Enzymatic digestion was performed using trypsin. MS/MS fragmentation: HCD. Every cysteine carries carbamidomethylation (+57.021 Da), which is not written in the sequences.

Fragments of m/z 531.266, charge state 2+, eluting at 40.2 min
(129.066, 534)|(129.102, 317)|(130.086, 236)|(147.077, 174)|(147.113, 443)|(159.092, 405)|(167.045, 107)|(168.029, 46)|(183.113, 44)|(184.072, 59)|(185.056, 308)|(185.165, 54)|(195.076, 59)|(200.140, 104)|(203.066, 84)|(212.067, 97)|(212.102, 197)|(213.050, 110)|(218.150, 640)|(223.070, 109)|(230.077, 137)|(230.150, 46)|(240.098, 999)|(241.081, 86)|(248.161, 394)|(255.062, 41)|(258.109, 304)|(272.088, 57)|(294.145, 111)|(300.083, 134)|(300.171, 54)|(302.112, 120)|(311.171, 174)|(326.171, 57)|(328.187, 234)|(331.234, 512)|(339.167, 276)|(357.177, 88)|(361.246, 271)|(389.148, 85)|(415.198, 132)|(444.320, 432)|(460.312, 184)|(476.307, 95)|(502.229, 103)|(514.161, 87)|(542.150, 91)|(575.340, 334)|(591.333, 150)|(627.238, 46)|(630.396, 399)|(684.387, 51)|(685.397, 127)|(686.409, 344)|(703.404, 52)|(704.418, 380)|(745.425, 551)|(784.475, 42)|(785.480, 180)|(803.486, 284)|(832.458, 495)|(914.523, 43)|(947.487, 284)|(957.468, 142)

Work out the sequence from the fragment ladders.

The precursor is at m/z 531.266, its charge is 2+, and its neutral mass is 1060.517 Da.

y-ion ladder, read starting at the C-terminus, from H2O plus a proton (19.018):
y1 147.113: +128.095 = K
y2 218.150: +71.037 = A
y3 331.234: +113.084 = L/I
y4 444.320: +113.086 = L/I
y5 630.396: +186.076 = W
y6 745.425: +115.029 = D
y7 832.458: +87.033 = S
y8 947.487: +115.029 = a mass that would fit D
Between the last y ion and the whole peptide (MH+): 114.04 = N

From these steps alone: N{115.029}SDWLLAK. Leu and Ile weigh the same, so both are written L.

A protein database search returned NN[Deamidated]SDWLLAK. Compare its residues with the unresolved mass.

N[Deamidated] accounts for the 115.029 gap (calc. 115.027).
Peptide mass: 1060.519 Da (calculated).

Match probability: 85%
Also possible: N[Deamidated]NSDWLLAK (15%)
Matched peaks for the first candidate:
147.113	y1+ +K
218.150	y2+ +A
331.234	y3+ +L
444.320	y4+ +L
630.396	y5+ +W
745.425	y6+ +D
832.458	y7+ +S
947.487	y8+ +N[Deamidated]
230.077	b2+ +NN[Deamidated]
129.102	y1-H2O+
130.086	y1-NH3+
200.140	y2-H2O+
212.067	b2-H2O+
213.050	b2-NH3+
300.083	b3-NH3+
389.148	internal SDW
415.198	internal DWL
502.229	internal SDWL
159.092	W immonium